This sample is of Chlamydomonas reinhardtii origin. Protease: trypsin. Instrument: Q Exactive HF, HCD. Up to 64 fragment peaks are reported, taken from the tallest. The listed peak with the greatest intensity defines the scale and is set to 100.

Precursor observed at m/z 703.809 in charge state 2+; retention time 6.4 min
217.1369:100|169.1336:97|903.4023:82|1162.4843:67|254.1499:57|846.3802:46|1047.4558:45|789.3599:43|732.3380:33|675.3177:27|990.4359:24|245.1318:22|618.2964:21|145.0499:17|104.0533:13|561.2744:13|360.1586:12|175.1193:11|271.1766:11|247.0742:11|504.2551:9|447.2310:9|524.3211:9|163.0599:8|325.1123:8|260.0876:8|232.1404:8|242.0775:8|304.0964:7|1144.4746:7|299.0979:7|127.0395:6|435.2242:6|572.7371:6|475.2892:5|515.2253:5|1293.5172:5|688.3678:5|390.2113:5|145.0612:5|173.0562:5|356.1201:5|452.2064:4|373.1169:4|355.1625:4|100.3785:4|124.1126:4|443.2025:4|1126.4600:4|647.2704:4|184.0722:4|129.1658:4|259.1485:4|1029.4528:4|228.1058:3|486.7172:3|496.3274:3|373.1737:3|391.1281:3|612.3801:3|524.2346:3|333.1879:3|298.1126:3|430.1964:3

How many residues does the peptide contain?
18 residues.

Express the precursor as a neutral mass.
Taking the proton mass 1.00728 off the m/z and then multiplying by 2 gives 1405.603 Da.

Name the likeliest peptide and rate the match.
LMDGSGGGGGGGGGGTGR, almost certain

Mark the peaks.
217.1369: a(2) | 903.4023: y(13) | 1162.4843: y(16) | 846.3802: y(12) | 1047.4558: y(15) | 789.3599: y(11) | 732.3380: y(10) | 675.3177: y(9) | 990.4359: y(14) | 245.1318: b(2) | 618.2964: y(8) | 104.0533: imm(M) | 561.2744: y(7) | 360.1586: b(3) | 175.1193: y(1) | 247.0742: MD internal | 504.2551: y(6) | 447.2310: y(5) | 260.0876: DGS internal | 232.1404: y(2) | 242.0775: DGS-18 internal | 304.0964: MDG internal | 1144.4746: y(16)-18 | 572.7371: y(16)-18^2 | 515.2253: y(15)-18^2 | 1293.5172: y(17) | 390.2113: y(4) | 145.0612: GS internal | 173.0562: DG internal | 452.2064: y(13)^2 | 443.2025: y(13)-18^2 | 647.2704: y(17)^2 | 1029.4528: y(15)-18 | 486.7172: y(14)-18^2 | 391.1281: MDGS internal | 524.2346: y(15)^2 | 333.1879: y(3)